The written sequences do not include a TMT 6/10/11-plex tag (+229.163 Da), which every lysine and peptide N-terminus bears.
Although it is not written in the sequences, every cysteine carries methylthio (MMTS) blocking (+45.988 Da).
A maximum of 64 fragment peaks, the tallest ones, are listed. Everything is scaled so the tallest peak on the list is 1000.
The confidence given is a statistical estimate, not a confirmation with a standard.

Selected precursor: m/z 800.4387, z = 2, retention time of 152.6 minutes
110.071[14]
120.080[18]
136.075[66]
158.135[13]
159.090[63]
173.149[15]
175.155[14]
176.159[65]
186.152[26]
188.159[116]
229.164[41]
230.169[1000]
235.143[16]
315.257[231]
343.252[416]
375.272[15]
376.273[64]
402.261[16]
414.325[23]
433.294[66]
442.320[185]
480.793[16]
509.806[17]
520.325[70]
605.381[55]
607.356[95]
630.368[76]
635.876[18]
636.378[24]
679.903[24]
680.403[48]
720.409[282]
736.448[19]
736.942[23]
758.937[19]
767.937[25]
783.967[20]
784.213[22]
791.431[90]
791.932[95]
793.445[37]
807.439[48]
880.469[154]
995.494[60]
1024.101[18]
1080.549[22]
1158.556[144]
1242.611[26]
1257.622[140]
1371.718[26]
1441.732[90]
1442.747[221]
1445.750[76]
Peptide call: LVYDSWSSGK
Assignment confidence: almost certain
Chemical formula: C68[13C]8H116N14[15N]2O21
Monoisotopic mass: 1598.8710 Da
Precursor error: -5.1 ppm
Backbone bonds with an ion: 9 of 9
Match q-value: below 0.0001
Measured neutral mass: 1598.863 Da
Peak labels: 376.273 [y1], 433.294 [y2], 520.325 [y3], 607.356 [y4], 880.469 [y6], 995.494 [y7], 1158.556 [y8], 1257.622 [y9], 343.252 [b1], 442.320 [b2], 605.381 [b3], 720.409 [b4], 807.439 [b5], 1080.549 [b7], 315.257 [a1], 414.325 [a2], 791.431 [parent-H2O^2+], 136.075 [imm. Y], 159.090 [imm. W], 230.169 [tag ion], 791.932 [parent-H2O^2+ 13C]

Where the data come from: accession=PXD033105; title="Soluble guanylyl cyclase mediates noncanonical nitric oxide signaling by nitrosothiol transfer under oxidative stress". Species listed for the study: Mus musculus and Rattus norvegicus. Proteins were subjected to digestion with trypsin. Run on Q Exactive HF.